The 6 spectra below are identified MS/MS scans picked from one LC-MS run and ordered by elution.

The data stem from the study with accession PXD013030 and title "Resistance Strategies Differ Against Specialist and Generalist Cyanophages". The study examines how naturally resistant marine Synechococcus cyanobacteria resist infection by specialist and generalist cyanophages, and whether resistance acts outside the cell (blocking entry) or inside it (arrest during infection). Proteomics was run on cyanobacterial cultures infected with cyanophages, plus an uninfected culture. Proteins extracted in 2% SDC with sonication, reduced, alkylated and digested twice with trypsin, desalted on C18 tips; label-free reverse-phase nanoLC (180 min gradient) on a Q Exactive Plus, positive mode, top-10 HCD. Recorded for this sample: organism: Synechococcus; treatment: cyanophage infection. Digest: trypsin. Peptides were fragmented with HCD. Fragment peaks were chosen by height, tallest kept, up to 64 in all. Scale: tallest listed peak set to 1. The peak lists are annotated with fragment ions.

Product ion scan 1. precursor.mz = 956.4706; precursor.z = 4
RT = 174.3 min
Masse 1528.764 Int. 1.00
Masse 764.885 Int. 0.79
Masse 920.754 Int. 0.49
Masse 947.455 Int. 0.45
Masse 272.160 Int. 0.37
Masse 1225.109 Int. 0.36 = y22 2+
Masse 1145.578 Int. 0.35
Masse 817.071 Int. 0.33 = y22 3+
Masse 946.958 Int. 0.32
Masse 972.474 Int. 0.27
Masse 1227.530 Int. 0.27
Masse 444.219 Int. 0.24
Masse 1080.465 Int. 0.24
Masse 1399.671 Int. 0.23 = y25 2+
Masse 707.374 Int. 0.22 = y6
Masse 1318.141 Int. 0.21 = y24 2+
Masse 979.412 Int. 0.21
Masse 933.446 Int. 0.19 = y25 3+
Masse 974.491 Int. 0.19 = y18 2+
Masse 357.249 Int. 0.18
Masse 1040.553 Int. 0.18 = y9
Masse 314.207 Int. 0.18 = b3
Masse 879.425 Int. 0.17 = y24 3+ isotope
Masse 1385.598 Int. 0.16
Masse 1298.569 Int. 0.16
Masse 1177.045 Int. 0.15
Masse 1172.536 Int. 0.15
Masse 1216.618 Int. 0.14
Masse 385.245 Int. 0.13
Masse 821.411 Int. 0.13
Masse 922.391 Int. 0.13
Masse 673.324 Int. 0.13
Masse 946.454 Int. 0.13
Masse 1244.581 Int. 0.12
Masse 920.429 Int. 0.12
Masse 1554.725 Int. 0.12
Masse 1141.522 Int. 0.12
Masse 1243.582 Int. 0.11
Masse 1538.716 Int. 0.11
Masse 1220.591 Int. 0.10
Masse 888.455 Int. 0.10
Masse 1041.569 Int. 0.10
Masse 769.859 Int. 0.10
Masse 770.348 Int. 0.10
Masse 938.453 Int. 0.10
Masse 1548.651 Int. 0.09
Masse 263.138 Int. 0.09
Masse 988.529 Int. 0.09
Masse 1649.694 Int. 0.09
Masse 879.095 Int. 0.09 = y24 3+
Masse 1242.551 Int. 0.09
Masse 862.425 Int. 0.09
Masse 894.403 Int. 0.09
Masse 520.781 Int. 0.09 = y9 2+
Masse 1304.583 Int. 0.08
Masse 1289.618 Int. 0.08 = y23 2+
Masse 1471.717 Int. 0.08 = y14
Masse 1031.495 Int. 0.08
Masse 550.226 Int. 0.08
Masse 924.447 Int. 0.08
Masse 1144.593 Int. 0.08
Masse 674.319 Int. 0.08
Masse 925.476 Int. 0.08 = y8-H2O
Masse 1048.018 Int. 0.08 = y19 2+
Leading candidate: TLVFSSTSTVYGEPEQFPLHEGMATAPVHPYAQTK with an M+2 precursor, 90%
Mods: none
Formula: C173H258N42O54S
Backbone bonds with an ion: 10 of 34

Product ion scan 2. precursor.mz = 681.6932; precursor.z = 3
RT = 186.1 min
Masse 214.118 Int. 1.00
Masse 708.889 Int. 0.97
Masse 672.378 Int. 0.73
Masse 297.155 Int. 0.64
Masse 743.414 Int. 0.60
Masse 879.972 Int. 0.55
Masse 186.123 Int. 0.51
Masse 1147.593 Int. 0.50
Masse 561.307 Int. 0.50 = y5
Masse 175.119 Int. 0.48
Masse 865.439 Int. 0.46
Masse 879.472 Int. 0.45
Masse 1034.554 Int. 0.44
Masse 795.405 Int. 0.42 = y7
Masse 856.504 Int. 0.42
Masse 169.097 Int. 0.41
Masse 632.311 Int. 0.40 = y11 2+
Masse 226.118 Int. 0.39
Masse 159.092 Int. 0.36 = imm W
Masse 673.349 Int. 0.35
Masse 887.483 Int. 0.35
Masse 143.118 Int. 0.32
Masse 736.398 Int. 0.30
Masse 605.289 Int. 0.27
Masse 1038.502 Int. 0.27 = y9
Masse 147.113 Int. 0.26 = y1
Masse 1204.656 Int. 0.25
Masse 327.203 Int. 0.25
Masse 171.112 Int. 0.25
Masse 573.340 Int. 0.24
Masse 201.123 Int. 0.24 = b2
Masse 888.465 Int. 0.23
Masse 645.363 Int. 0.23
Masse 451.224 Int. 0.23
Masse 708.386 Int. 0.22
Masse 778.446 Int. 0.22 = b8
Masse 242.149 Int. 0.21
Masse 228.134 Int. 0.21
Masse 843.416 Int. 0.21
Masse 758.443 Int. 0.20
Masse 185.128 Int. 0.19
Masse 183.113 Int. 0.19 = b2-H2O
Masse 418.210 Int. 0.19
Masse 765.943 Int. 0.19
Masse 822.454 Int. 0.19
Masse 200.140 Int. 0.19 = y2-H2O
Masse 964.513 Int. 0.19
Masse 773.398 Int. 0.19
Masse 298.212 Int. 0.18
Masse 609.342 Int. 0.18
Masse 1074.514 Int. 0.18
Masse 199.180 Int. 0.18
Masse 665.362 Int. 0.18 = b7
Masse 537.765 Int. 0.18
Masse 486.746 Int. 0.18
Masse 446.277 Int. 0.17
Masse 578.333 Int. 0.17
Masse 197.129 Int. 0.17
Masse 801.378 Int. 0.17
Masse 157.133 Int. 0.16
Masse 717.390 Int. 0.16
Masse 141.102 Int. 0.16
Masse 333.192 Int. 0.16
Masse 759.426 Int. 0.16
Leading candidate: ISPAQPALPQGWSFPVM[Oxidation]AK with an M+2 precursor, 85%
Mods: oxidation on M17
Formula: C95H145N23O25S
Backbone bonds with an ion: 7 of 18

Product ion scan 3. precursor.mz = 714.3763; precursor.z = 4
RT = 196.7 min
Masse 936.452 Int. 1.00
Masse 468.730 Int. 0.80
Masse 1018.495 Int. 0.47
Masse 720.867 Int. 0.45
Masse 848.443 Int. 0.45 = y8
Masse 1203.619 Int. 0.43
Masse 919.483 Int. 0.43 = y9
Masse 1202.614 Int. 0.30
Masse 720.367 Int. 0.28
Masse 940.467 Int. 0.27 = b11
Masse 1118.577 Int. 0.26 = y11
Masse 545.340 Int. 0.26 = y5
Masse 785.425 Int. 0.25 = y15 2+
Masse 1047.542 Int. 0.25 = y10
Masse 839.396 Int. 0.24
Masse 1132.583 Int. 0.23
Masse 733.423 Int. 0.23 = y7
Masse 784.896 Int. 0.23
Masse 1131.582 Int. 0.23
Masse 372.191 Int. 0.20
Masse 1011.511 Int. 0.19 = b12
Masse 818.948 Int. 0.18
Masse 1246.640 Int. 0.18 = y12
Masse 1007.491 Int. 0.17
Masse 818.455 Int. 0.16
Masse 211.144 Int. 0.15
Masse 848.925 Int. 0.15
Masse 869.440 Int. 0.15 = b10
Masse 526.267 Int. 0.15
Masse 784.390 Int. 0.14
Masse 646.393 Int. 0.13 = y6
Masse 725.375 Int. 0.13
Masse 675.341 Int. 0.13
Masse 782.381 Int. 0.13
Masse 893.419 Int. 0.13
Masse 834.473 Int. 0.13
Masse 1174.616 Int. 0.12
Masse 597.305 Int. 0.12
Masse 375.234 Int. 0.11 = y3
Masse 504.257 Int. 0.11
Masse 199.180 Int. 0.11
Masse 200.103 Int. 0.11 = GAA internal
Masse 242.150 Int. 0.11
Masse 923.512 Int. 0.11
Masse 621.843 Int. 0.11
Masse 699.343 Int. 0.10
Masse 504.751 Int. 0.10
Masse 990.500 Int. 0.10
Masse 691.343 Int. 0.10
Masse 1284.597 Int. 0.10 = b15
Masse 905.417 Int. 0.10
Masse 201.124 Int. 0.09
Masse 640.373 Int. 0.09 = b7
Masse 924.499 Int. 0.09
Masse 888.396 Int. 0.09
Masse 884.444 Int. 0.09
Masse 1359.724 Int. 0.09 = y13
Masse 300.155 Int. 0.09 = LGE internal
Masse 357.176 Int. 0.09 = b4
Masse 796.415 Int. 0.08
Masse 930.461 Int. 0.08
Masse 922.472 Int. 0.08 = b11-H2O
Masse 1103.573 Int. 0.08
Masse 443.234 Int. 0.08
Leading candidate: GLGELAVDGGAAASDPLLQAQADSTGLTVR with an M+1 precursor, 90%
Mods: none
Formula: C120H201N35O45
Backbone bonds with an ion: 16 of 29

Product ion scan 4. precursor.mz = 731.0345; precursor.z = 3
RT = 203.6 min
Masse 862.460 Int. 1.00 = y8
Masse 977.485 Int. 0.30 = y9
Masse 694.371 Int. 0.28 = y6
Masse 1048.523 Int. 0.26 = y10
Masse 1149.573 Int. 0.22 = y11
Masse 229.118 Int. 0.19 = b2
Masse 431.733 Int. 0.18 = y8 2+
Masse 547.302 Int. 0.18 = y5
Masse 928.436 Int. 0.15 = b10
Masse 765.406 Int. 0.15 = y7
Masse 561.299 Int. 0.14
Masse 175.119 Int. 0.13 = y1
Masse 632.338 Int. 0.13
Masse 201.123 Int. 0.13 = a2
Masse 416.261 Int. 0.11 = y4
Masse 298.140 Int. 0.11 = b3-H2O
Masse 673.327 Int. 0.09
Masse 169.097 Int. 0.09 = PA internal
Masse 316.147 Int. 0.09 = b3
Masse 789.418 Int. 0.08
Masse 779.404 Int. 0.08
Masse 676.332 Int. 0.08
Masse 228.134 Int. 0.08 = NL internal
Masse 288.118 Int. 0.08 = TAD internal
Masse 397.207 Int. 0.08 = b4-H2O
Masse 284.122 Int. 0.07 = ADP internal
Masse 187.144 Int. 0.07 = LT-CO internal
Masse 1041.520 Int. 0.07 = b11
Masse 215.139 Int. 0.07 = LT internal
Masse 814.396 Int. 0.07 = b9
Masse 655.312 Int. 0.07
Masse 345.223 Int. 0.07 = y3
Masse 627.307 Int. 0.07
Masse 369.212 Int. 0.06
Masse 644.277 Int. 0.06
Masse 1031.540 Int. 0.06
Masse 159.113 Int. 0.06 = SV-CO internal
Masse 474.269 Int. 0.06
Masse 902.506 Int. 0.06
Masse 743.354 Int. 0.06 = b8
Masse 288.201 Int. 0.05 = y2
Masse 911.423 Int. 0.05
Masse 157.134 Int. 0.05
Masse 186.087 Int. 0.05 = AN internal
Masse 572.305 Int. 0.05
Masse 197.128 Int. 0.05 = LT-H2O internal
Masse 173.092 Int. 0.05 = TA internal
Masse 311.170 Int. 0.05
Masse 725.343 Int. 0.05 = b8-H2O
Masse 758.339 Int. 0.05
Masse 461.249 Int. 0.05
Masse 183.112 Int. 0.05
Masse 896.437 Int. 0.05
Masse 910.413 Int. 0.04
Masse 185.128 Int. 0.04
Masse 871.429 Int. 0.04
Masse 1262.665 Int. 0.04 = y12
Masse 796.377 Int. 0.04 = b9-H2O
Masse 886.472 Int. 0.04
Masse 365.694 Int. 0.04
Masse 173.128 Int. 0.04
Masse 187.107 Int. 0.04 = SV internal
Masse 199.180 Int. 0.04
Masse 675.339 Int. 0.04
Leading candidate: IDSVGGDVANLTADPAFMAGLR with an M+1 precursor, 99%
Mods: none
Formula: C94H152N26O32S
Backbone bonds with an ion: 16 of 21

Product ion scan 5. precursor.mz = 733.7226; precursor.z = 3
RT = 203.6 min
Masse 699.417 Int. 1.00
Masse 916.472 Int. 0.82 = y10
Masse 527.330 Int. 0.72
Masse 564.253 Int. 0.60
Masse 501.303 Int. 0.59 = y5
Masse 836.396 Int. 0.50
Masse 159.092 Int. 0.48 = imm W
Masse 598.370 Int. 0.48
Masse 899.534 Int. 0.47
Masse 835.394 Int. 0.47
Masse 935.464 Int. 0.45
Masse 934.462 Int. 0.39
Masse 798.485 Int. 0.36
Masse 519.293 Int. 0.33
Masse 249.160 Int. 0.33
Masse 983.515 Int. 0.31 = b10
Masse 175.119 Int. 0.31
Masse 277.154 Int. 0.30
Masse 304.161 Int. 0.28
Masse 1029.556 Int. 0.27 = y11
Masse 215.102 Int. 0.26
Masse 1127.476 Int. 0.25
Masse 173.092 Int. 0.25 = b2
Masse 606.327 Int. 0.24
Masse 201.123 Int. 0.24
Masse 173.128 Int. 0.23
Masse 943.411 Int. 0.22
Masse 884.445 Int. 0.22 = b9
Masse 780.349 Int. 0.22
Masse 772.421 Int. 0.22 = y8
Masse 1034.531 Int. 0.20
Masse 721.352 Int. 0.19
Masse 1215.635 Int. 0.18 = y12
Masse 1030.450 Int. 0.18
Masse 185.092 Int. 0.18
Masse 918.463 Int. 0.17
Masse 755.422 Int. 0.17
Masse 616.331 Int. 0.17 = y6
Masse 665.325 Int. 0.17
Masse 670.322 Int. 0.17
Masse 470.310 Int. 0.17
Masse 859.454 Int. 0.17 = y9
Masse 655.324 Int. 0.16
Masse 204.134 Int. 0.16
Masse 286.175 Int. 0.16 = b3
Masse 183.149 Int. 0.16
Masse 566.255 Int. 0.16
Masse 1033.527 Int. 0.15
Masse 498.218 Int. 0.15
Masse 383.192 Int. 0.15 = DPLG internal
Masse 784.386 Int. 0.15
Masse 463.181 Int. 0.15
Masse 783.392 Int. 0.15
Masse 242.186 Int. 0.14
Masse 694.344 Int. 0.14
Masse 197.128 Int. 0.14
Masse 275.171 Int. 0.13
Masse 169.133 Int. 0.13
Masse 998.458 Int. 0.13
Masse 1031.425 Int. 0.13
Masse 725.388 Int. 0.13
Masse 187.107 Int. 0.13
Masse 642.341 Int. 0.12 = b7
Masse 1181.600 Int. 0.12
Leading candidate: TALAADVQNVWLGSGVDPLGSK with an M+1 precursor, 99%
Mods: none
Formula: C97H156N26O32
Backbone bonds with an ion: 11 of 21

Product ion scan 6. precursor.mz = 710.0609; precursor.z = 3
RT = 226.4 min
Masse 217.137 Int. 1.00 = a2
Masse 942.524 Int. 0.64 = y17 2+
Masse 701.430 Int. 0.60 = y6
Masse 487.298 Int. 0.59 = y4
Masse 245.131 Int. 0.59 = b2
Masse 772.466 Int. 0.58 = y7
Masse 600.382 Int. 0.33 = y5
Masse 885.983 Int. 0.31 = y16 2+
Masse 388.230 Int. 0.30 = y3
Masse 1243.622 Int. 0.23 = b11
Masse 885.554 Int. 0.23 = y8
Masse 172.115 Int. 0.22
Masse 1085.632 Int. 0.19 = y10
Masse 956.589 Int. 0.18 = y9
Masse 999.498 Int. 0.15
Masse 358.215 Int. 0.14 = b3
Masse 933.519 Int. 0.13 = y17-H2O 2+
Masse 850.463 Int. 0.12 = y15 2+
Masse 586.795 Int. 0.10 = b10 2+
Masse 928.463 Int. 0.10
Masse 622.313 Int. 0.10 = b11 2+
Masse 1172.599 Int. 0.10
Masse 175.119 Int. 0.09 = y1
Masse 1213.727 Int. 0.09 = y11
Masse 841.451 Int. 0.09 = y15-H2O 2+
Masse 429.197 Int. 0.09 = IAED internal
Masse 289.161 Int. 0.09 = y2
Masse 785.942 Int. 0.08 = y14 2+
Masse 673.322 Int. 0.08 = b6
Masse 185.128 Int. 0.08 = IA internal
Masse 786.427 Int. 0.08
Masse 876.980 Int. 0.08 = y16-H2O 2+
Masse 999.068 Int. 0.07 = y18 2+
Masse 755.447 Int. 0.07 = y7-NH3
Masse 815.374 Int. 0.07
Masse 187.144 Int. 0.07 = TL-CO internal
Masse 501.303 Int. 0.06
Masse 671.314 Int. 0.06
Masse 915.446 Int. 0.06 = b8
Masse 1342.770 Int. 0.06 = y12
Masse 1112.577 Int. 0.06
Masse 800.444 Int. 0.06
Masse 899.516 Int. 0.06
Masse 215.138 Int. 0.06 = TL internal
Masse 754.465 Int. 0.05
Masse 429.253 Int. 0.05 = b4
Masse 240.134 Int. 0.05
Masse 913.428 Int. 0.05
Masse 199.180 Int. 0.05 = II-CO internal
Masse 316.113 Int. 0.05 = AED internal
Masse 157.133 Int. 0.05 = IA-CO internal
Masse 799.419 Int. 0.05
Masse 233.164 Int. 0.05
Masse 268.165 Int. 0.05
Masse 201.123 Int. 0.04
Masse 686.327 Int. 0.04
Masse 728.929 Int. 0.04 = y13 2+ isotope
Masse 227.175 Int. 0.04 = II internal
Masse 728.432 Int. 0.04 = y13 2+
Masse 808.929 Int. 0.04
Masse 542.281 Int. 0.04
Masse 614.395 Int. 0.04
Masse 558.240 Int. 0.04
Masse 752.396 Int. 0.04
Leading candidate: MIIAEDIEKEALATLVVNR, 99%
Mods: none
Formula: C93H162N24O30S
Backbone bonds with an ion: 18 of 18